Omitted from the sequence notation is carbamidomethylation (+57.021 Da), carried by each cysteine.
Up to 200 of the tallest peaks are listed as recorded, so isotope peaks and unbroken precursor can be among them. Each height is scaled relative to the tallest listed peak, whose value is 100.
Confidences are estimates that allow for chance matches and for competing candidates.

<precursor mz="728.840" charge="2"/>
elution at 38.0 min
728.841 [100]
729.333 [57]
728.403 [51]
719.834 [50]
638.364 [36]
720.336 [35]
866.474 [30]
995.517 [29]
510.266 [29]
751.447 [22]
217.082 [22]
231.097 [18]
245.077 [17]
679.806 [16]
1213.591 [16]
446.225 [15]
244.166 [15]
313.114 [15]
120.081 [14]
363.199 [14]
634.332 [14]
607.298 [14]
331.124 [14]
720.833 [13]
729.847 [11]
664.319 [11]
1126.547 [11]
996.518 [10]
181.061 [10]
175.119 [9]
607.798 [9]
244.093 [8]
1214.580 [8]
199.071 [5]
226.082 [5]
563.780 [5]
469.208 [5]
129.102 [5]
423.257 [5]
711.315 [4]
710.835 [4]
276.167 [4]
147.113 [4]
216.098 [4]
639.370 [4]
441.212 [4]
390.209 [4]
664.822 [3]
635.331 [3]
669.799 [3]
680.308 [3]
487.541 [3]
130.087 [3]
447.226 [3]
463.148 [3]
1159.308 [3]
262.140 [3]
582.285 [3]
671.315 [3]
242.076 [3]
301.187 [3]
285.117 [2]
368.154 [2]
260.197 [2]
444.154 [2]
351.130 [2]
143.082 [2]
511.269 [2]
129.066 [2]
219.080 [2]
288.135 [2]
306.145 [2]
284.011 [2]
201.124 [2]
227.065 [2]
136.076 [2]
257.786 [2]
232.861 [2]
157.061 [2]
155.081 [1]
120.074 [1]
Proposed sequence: ENSMEDIKFSTR
Probability: 99%
Modified residues: none
Elemental formula: C60H97N17O23S
Monoisotopic mass: 1455.6664 Da
Explained intensity: 64%
Bond coverage: 11 of 11
Protein's organism: Homo sapiens
Observed mass: 1455.665 Da
Stretches of unproven order: none
Ions assigned:
* 120.081 = imm. F
* 175.119 = y1
* 216.098 = a2
* 217.082 = int ED-CO
* 219.080 = int SM
* 226.082 = b2-H2O
* 227.065 = b2-NH3
* 244.093 = b2
* 245.077 = int ED
* 276.167 = y2
* 313.114 = b3-H2O
* 331.124 = b3
* 363.199 = y3
* 444.154 = b4-H2O
* 463.148 = int SMED
* 510.266 = y4
* 511.269 = y4 iso1
* 563.780 = y9++
* 607.298 = y10++
* 607.798 = y10++ iso1
* 638.364 = y5
* 639.370 = y5 iso1
* 664.319 = y11++
* 664.822 = y11++ iso1
* 719.834 = precursor-H2O++
* 720.336 = precursor-H2O++ iso1
* 720.833 = precursor-H2O++ iso2
* 728.841 = precursor++
* 751.447 = y6
* 866.474 = y7
* 995.517 = y8
* 996.518 = y8 iso1
* 1126.547 = y9
* 1213.591 = y10

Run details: This sample is of Homo sapiens origin. The fragments were produced by HCD.